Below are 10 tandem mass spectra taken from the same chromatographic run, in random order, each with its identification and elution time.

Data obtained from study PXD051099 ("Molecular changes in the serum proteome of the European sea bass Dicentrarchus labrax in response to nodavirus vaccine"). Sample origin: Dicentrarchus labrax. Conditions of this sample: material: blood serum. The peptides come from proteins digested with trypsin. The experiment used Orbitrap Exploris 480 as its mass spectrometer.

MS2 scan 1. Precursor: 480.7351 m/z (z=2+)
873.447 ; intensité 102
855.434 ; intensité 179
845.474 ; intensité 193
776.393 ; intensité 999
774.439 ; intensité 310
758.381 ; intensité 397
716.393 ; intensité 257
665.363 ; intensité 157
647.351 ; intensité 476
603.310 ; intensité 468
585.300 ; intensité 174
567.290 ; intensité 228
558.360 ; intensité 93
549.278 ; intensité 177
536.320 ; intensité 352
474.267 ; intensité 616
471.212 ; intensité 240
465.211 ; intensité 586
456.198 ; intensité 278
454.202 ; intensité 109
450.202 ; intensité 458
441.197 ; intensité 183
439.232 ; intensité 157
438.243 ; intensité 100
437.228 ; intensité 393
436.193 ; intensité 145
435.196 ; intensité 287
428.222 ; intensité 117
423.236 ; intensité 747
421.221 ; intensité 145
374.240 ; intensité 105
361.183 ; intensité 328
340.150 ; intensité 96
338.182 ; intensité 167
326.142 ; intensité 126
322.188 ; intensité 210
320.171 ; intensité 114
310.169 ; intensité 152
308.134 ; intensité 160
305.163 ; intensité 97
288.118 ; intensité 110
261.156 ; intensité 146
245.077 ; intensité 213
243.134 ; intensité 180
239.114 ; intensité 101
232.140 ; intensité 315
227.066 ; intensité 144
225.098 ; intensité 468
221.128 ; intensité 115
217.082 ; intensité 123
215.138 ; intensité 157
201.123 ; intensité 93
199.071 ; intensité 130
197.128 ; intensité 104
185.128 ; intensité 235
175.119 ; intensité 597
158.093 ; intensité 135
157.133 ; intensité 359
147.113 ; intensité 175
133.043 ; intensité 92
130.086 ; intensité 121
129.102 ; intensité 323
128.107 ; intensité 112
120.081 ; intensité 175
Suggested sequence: EDLELEGR
Confidence: high, 99%
Peaks accounted for: y1 +R (175.119); y2 +G (232.140); y3 +E (361.183); y4 +L (474.267); y5 +E (603.310); y6 +L (716.393); b2 +ED (245.077); y1-NH3 (158.093); y5-H2O (585.300); b2-H2O (227.066); b3-H2O (340.150); a2 (217.082)
Probable second peptide in the scan: IASEALLNK (2+), giving y1 (147.113); b2 (185.128); y2 (261.156); y3 (374.240); y5 (558.360); y7 (774.439); y8 (845.474)
Elution time: 33.0 minutes

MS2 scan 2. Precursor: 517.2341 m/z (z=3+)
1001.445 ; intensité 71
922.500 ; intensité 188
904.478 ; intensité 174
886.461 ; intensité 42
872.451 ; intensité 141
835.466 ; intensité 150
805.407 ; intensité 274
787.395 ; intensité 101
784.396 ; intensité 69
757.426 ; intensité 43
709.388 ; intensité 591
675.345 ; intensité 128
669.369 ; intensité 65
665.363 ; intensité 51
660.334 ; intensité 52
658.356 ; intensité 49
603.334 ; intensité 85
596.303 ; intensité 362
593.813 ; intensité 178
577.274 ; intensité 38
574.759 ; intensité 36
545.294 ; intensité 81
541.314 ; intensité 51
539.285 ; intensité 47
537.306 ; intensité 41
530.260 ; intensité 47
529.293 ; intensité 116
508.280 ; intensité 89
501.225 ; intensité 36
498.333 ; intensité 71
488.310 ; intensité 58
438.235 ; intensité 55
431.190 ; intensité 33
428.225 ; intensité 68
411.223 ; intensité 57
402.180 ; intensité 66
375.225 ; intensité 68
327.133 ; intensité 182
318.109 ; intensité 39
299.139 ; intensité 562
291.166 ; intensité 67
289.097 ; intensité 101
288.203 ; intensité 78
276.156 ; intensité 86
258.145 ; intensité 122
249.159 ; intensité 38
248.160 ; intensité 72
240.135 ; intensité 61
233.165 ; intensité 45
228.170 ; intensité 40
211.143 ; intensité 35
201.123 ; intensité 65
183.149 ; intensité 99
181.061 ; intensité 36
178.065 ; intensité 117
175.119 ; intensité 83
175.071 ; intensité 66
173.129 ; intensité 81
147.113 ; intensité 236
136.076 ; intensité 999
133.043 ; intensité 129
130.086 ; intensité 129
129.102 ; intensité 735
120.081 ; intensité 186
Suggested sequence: C(cam)QLFGC(cam)DGALHSGK
Confidence: high, 99%
Peaks accounted for: y1 +K (147.113); y3 +SG (291.166); y4 +H (428.225); y5 +L (541.314); y7 +GA (669.369); y8 +D (784.396); y10 +GC(cam) (1001.445); y10 2+ (501.225); y11 2+ +F (574.759); b2 +C(cam)Q (289.097); b3 +L (402.180); y1-H2O (129.102); y1-NH3 (130.086); a1 (133.043); imm. F (120.081)
Elution time: 36.8 minutes

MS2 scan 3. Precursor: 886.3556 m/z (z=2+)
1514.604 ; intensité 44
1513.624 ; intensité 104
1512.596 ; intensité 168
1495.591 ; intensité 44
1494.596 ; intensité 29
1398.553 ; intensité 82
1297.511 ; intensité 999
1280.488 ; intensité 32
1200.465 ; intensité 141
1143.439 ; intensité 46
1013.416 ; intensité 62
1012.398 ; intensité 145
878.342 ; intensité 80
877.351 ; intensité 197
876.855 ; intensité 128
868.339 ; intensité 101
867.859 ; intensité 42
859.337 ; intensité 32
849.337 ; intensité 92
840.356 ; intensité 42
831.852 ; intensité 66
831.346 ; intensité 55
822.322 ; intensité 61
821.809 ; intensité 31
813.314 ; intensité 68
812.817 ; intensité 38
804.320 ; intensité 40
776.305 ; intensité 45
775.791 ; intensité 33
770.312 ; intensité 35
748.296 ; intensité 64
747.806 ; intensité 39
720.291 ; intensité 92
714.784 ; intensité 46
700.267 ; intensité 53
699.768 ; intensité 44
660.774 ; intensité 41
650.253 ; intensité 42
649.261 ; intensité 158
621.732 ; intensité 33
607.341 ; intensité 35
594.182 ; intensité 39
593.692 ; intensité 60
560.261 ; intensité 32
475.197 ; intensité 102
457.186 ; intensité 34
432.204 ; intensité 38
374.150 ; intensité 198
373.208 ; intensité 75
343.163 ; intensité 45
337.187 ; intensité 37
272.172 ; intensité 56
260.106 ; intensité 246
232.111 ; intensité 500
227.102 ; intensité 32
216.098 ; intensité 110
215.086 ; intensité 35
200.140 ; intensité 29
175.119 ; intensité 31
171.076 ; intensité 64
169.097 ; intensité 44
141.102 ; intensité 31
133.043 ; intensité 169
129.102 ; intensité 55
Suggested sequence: C(cam)VNTPGMYEC(cam)QC(cam)PR
Confidence: high, 99%
Peaks accounted for: y1 +R (175.119); y2 +P (272.172); y3 +C(cam) (432.204); y4 +Q (560.261); y5 +C(cam) (720.291); y6 +E (849.337); y7 +Y (1012.398); y8 +M (1143.439); y9 +G (1200.465); y10 +P (1297.511); y10 2+ (649.261); y11 +T (1398.553); y12 +N (1512.596); b2 +C(cam)V (260.106); b3 +N (374.150); b4 +T (475.197); y10-NH3 (1280.488); y12-H2O (1494.596); y12-NH3 (1495.591); y12-H2O 2+ (747.806); y12-NH3 2+ (748.296); b4-H2O (457.186); a1 (133.043); a2 (232.111); prec-H2O 2+ (877.351); internal-NT (216.098)
Elution time: 34.8 minutes

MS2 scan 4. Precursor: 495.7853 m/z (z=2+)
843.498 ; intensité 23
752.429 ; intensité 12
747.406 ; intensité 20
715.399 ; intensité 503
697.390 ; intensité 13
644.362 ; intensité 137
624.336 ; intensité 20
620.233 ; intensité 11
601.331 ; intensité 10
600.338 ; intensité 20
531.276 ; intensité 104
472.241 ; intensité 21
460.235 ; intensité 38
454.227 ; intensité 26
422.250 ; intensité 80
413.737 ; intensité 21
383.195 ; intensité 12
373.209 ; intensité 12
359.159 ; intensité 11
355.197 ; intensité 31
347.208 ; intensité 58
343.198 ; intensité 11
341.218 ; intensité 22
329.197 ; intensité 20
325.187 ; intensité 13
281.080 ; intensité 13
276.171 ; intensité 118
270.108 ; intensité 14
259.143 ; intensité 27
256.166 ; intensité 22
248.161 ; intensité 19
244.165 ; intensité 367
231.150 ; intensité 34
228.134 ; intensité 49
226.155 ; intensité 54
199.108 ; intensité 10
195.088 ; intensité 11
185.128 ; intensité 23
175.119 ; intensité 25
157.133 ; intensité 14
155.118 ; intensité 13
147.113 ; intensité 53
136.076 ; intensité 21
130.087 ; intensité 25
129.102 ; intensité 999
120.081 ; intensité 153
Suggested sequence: FKAIASEPK
Confidence: high, 99%
Peaks accounted for: y1 +K (147.113); y2 +P (244.165); y3 +E (373.209); y5 +AS (531.276); y6 +I (644.362); y7 +A (715.399); y8 +K (843.498); y8 2+ (422.250); b2 +FK (276.171); b3 +A (347.208); b7 (747.406); y1-H2O (129.102); y1-NH3 (130.087); y2-H2O (226.155); y3-H2O (355.197); y7-H2O (697.390); y8-NH3 2+ (413.737); b2-NH3 (259.143); b3-H2O (329.197); b6-NH3 (601.331); internal-AI-CO (157.133); internal-AI (185.128); internal-AIA (256.166); internal-AIAS (343.198); imm. F (120.081)
Elution time: 21.0 minutes

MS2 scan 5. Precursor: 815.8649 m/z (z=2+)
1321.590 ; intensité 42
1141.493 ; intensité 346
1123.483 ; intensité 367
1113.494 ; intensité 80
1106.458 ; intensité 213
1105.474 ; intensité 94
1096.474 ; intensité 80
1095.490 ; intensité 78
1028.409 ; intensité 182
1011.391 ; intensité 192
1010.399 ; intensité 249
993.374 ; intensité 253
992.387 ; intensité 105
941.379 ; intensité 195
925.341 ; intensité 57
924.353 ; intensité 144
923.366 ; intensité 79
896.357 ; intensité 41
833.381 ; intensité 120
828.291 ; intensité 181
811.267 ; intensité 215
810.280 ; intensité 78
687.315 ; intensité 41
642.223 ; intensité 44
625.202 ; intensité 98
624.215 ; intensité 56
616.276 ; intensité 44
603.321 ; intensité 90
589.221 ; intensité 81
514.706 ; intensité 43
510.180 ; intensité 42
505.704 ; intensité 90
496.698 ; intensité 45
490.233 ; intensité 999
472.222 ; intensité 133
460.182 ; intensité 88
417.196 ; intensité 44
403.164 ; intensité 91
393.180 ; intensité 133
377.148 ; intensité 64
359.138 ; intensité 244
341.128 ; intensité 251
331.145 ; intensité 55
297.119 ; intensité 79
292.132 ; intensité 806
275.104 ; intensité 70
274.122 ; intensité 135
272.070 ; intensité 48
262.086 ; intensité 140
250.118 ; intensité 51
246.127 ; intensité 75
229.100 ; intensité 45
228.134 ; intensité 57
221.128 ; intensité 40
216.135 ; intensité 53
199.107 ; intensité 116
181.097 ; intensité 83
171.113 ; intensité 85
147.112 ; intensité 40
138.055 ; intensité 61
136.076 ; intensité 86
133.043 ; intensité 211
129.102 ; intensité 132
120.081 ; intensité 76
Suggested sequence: QTC(cam)HDGEISLPTC(cam)I
Confidence: high, 99%
Peaks accounted for: y2 +C(cam)I (292.132); y3 +T (393.180); y4 +P (490.233); y5 +L (603.321); b5 (642.223); b7 +GE (828.291); b8 +I (941.379); b9 +S (1028.409); b9 2+ (514.706); b10 +L (1141.493); y2-H2O (274.122); y4-H2O (472.222); b4-NH3 (510.180); b5-H2O (624.215); b5-NH3 (625.202); b7-H2O (810.280); b7-NH3 (811.267); b8-H2O (923.366); b8-NH3 (924.353); b9-H2O (1010.399); b9-NH3 (1011.391); b9-H2O 2+ (505.704); b10-H2O (1123.483); b12-H2O (1321.590); a10 (1113.494); internal-PT-CO (171.113); internal-PT-H2O (181.097); internal-PT (199.107); internal-TC(cam) (262.086); internal-PTC(cam)-H2O (341.128); internal-PTC(cam) (359.138); imm. C(cam) (133.043)
Elution time: 64.9 minutes

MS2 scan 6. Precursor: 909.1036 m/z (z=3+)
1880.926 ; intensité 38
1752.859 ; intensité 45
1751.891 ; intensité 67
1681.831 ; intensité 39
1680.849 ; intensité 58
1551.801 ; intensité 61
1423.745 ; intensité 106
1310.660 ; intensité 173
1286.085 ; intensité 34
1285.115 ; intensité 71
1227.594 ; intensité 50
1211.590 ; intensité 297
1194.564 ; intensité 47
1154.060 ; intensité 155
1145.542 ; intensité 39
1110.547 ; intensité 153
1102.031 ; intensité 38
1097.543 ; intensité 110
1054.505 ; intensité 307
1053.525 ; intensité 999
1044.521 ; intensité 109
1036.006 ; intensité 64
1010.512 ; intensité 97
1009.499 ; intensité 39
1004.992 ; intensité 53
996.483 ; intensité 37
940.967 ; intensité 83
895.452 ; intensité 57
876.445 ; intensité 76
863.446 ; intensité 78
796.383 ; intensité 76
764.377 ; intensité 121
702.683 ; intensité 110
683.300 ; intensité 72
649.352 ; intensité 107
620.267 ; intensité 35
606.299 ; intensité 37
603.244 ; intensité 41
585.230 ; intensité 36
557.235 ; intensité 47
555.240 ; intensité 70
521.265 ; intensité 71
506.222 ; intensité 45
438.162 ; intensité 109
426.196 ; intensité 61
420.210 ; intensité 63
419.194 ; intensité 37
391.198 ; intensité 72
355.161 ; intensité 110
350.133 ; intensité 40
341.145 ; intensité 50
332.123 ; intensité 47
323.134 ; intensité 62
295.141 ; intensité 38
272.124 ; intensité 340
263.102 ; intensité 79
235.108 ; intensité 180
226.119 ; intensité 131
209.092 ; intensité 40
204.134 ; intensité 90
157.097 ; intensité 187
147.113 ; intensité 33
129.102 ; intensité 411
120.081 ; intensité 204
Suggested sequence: GVDFSNPQEAEQLVNSFVDKTSEGK
Confidence: high, 99%
Peaks accounted for: y1 +K (147.113); y2 +G (204.134); y4 +SE (420.210); y6 +KT (649.352); y7 +D (764.377); y8 +V (863.446); y9 +F (1010.512); y10 +S (1097.543); y11 +N (1211.590); y11 2+ (606.299); y12 +V (1310.660); y13 +L (1423.745); y14 +Q (1551.801); y15 +E (1680.849); y16 +A (1751.891); y16 2+ (876.445); y17 +E (1880.926); y17 2+ (940.967); y18 2+ +Q (1004.992); y19 2+ +P (1053.525); y20 2+ +N (1110.547); y21 2+ +S (1154.060); y22 2+ +F (1227.594); y23 2+ +D (1285.115); b2 +GV (157.097); b3 +D (272.124); b4 +F (419.194); b5 +S (506.222); b6 +N (620.267); y11-NH3 (1194.564); y18-NH3 2+ (996.483); y19-H2O 2+ (1044.521); y20-NH3 2+ (1102.031); y21-NH3 2+ (1145.542); b6-NH3 (603.244); a2 (129.102); a4 (391.198); internal-PQ (226.119); internal-FS (235.108); internal-DF (263.102); internal-DFS-H2O (332.123); internal-DFS (350.133); internal-PQE (355.161); internal-PQEA (426.196); internal-PQEAE (555.240); internal-PQEAEQ (683.300); imm. F (120.081)
Elution time: 93.3 minutes

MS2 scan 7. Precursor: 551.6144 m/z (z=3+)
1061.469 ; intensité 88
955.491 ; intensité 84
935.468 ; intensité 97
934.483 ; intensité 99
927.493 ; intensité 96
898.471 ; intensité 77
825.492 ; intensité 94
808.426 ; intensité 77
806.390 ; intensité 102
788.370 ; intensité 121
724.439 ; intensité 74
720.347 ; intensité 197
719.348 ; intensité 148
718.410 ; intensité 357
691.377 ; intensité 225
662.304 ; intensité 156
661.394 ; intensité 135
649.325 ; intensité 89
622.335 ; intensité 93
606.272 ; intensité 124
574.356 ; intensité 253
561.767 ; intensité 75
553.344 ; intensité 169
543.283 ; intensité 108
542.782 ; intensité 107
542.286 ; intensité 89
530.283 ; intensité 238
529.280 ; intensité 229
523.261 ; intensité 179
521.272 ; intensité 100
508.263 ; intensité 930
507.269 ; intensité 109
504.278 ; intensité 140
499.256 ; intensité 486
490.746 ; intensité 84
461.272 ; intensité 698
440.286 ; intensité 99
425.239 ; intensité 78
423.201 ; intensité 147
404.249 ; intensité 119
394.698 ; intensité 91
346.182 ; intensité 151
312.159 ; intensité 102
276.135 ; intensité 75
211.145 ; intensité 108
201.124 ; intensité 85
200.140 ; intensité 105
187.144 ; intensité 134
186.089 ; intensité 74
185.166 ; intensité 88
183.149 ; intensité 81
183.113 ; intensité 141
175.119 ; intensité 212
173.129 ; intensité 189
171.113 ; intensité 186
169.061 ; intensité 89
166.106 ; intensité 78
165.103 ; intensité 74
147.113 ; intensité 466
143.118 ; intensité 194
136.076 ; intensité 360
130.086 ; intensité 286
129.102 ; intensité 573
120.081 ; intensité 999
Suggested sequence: FGTHYLSEGSLGGSLK
Confidence: high, 99%
Peaks accounted for: y1 +K (147.113); y4 +GSL (404.249); y5 +G (461.272); y6 +L (574.356); y7 +S (661.394); y8 +G (718.410); y10 +SE (934.483); b5 (606.272); b6 +L (719.348); b7 +S (806.390); y1-H2O (129.102); y1-NH3 (130.086); b7-H2O (788.370); b10-H2O (1061.469); imm. F (120.081); imm. Y (136.076)
Elution time: 49.4 minutes

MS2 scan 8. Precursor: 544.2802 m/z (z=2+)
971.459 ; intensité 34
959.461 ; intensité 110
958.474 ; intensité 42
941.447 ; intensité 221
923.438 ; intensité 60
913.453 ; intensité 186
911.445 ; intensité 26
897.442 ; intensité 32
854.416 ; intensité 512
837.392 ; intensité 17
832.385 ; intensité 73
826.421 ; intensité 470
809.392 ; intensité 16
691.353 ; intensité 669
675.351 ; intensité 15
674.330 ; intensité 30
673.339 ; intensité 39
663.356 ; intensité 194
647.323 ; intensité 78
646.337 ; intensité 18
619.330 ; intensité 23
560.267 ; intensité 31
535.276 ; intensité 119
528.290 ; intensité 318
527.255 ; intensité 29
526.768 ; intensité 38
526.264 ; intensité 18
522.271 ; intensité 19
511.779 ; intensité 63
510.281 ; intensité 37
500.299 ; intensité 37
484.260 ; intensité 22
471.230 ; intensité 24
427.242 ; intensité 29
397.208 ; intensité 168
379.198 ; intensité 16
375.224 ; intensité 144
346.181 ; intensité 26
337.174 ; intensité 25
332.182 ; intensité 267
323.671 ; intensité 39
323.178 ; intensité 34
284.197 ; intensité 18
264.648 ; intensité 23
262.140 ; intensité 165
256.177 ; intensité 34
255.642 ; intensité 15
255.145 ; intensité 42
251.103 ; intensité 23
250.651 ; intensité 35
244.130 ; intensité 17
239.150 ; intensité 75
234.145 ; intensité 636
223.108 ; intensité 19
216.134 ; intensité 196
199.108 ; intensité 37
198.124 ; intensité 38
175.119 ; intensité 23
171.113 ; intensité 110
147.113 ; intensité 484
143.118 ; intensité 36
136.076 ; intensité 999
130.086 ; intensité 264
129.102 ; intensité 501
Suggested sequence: VRGNTYYSK
Confidence: high, 99%
Peaks accounted for: y1 +K (147.113); y2 +S (234.145); y3 +Y (397.208); y4 +Y (560.267); y7 +GNT (832.385); b2 +VR (256.177); b4 +GN (427.242); b5 +T (528.290); b5 2+ (264.648); b6 +Y (691.353); b6 2+ (346.181); b7 +Y (854.416); b8 +S (941.447); b8 2+ (471.230); y1-H2O (129.102); y1-NH3 (130.086); y2-H2O (216.134); y3-H2O (379.198); y8-NH3 (971.459); b2-NH3 (239.150); b5-H2O (510.281); b5-H2O 2+ (255.642); b6-H2O (673.339); b6-NH3 (674.330); b6-H2O 2+ (337.174); b7-NH3 (837.392); b8-H2O (923.438); a6 (663.356); a7 (826.421); a8 (913.453); prec-H2O 2+ (535.276); internal-YS-CO (223.108); internal-YS (251.103); imm. Y (136.076)
Elution time: 14.9 minutes

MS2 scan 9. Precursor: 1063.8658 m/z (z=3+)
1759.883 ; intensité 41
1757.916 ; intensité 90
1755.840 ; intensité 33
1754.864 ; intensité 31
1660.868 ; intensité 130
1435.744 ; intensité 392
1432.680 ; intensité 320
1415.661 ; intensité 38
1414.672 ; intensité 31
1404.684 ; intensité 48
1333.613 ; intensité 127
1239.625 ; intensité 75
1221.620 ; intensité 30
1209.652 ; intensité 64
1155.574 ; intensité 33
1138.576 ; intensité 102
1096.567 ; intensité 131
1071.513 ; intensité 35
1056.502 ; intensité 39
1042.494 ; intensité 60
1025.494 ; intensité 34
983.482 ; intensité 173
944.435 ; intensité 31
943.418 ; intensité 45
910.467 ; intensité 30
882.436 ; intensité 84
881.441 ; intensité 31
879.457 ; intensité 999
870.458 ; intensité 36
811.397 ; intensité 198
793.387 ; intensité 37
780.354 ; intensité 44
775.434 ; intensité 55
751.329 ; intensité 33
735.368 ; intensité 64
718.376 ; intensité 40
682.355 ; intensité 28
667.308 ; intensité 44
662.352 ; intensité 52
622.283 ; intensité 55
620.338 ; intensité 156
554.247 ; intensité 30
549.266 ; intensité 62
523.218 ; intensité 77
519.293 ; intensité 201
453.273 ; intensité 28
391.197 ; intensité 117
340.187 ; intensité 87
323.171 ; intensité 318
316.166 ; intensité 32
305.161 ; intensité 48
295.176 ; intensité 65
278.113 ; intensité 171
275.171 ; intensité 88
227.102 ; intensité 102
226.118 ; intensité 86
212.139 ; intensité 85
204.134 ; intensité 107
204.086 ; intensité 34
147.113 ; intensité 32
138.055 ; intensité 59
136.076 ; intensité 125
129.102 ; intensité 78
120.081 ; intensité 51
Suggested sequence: YNLYKEPYFDVPPQPEIITFDTPFAGK
Confidence: high, 99%
Peaks accounted for: y1 +K (147.113); y2 +G (204.134); y3 +A (275.171); y5 +PF (519.293); y6 +T (620.338); y7 +D (735.368); y8 +F (882.436); y9 +T (983.482); y10 +I (1096.567); y11 +I (1209.652); y13 +PE (1435.744); y13 2+ (718.376); y15 +PQ (1660.868); y16 +P (1757.916); y16 2+ (879.457); b2 +YN (278.113); b3 +L (391.197); b5 +YK (682.355); b6 +E (811.397); b8 +PY (1071.513); b10 +FD (1333.613); b10 2+ (667.308); b11 +V (1432.680); y1-H2O (129.102); y16-H2O 2+ (870.458); b6-H2O (793.387); b11-H2O (1414.672); b11-NH3 (1415.661); a11 (1404.684); internal-PQ (226.118); internal-EP (227.102); internal-PFA (316.166); internal-PPQ (323.171); internal-PEI (340.187); internal-PEII (453.273); internal-PYFD (523.218); internal-PPQPE (549.266); internal-PYFDV (622.283); internal-PPQPEI (662.352); imm. F (120.081); imm. Y (136.076)
Elution time: 97.0 minutes

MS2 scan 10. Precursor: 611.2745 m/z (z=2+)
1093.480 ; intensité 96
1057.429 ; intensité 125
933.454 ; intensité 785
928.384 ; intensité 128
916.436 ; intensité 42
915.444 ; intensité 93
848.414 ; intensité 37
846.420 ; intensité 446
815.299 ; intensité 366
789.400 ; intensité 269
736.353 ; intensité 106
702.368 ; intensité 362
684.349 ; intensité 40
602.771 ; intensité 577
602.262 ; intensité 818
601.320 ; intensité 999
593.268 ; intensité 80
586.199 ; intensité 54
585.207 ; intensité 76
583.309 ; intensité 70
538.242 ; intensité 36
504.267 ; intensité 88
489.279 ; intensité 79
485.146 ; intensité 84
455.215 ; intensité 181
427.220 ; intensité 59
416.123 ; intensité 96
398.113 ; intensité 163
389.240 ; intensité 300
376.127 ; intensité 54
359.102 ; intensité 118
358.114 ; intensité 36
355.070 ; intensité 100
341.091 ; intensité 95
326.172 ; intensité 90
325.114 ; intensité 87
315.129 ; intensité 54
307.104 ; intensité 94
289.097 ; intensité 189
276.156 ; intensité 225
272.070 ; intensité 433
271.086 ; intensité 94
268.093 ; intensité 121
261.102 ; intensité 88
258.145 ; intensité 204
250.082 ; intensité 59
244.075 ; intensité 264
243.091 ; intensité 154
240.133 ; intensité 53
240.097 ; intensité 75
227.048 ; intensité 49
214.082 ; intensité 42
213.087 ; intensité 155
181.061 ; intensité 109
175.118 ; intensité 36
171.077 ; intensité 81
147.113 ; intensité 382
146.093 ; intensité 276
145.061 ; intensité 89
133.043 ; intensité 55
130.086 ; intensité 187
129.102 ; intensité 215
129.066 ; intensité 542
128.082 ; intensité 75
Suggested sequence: QC(cam)SGSTPDLEK
Confidence: high, 99%
Peaks accounted for: y1 +K (147.113); y2 +E (276.156); y3 +L (389.240); y4 +D (504.267); y5 +P (601.320); y6 +T (702.368); y7 +S (789.400); y8 +G (846.420); y9 +S (933.454); y10 +C(cam) (1093.480); b2 +QC(cam) (289.097); b3 +S (376.127); y1-H2O (129.102); y1-NH3 (130.086); y2-H2O (258.145); y5-H2O (583.309); y9-H2O (915.444); y10-H2O 2+ (538.242); b2-H2O (271.086); b2-NH3 (272.070); b3-H2O (358.114); b3-NH3 (359.102); b4-NH3 (416.123); b8-H2O (815.299); b9-H2O (928.384); b10-H2O (1057.429); a2 (261.102); internal-SG (145.061); internal-PD (213.087); internal-PDL (326.172); internal-TPDL (427.220); internal-PDLE (455.215); imm. C(cam) (133.043)
Elution time: 21.3 minutes